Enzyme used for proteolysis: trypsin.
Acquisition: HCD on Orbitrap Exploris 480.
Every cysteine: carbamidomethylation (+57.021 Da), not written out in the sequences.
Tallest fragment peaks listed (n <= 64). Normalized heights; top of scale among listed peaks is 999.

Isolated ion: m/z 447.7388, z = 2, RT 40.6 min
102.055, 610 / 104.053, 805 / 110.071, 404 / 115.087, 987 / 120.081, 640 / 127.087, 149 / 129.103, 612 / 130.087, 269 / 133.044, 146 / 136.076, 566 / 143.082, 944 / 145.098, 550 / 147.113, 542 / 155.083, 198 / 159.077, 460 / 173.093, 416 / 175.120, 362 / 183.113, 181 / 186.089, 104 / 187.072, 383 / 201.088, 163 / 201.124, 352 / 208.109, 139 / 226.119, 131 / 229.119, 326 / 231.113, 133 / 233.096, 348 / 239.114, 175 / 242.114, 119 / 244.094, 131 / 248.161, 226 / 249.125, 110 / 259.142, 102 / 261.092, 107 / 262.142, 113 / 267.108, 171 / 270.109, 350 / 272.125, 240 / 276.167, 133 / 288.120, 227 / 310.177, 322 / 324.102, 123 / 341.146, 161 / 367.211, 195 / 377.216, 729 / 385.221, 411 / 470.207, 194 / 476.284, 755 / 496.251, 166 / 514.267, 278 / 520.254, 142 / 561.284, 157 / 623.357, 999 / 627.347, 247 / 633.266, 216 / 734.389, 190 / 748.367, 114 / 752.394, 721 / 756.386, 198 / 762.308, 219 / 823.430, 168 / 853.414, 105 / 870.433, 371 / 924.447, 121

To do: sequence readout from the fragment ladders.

Given a precursor m/z of 447.7388 and a charge of 2+, the neutral mass equals 893.463 Da.

y series, C-terminal end first, starting from the mass of water plus a proton (19.018):
y1 175.120: +156.102 = R
y2 276.167: +101.047 = T
y3 377.216: +101.049 = T
y4 476.284: +99.068 = V
y5 623.357: +147.073 = F
y6 752.394: +129.037 = E
y7 823.430: +71.036 = A
MH+ minus the last y ion: 71.04 = A

The b series goes from the N-terminus, and its starting value is a proton (1.007):
b2 143.082: +142.075 = a mass that would fit A + A
b3 272.125: +129.043 = E

AAEFVTTR, calculated mass 893.461 Da, is the peptide that was matched.

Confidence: 99%
Fragment matches:
175.120 → y1
276.167 → y2
377.216 → y3
476.284 → y4
623.357 → y5
752.394 → y6
823.430 → y7
143.082 → b2
272.125 → b3
259.142 → y2-NH3
734.389 → y6-H2O
115.087 → a2
102.055 → Imm-E
120.081 → Imm-F